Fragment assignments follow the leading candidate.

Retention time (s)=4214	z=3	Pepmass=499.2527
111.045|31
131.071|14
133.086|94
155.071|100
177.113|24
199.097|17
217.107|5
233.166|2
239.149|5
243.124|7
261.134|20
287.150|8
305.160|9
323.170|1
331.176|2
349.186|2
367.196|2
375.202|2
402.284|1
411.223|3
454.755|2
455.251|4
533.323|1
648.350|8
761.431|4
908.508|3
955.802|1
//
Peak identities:
- y3 +VKR, 402.284
- y4 +M, 533.323
- y5 +D, 648.350
- y6 +I, 761.431
- y7 +F, 908.508
- y7(2+), 454.755
ID: NNMDLFIDMVKR
Probability correct: 90%
Molecular formula: C64H106N18O19S2
Monoisotopic mass: 1494.7323 Da
Precursor mass error: +2.6 ppm
Matched intensity: 6%
Source protein: Serine-repeat antigen protein 6 (SERA6, Q9TY96)
Protein's organism: Plasmodium falciparum
Precursor neutral mass: 1494.736 Da
Stretches of unproven order: N1-L5, V10-R12

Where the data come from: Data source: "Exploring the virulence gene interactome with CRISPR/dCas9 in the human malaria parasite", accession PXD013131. The sample is from Plasmodium falciparum 3D7. Recorded for this sample: strain: 3D7. The digest was prepared with trypsin. Fragment spectra were generated by HCD and measured on Q Exactive HF-X.